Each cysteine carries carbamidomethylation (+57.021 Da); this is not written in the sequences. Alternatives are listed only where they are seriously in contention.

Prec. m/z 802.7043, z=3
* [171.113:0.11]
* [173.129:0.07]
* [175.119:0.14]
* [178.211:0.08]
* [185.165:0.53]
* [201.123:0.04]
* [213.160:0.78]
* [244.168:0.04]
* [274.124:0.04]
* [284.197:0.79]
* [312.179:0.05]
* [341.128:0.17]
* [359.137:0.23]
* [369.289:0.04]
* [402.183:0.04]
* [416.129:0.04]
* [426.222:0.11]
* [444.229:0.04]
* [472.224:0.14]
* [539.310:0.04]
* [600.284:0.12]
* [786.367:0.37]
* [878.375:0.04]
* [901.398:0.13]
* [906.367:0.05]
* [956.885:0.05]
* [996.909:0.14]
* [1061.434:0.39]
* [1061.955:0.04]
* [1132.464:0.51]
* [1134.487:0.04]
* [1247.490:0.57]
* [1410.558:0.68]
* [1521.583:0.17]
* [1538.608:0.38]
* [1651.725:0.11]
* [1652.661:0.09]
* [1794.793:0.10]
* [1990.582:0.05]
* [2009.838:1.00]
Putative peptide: IVALPTCLQYDACDSCLNHR
Certainty: 99%
Modifications: only the fixed ones
Elemental formula: C100H160N30O33S3
Mass error: -0.6 ppm
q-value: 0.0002
Protein: Plexin domain-containing protein 2 (LOC113503654, A0A7E5WMB2)
Ion assignments:
mz,ion
171.113,int(VA)
175.119,y1
185.165,a2
213.160,b2
274.124,int(CL)
284.197,b3
312.179,y2
341.128,int(PTC-H2O)
359.137,int(PTC)
402.183,int(CLQ)
426.222,y3
472.224,int(LPTC)
539.310,y4
600.284,int(PTCLQ)
786.367,y6
901.398,y7
906.367,y14++
956.885,y15++
996.909,y16-NH3++
1061.434,y8
1061.955,y17++
1132.464,y9
1247.490,y10
1410.558,y11
1521.583,y12-NH3
1538.608,y12
2009.838,y16

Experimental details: Species listed for the study: Spodoptera frugiperda and Trichoplusia ni. Sample conditions: strain: High Five; material: cells; extract: tryptic peptides, high pH reversed-phase prefractionated; method: MaxQuant Andromeda peak list, HCD FTMS. Proteins were digested with trypsin. Where isotope peaks gave a fragment's charge, it was converted to its singly charged m/z.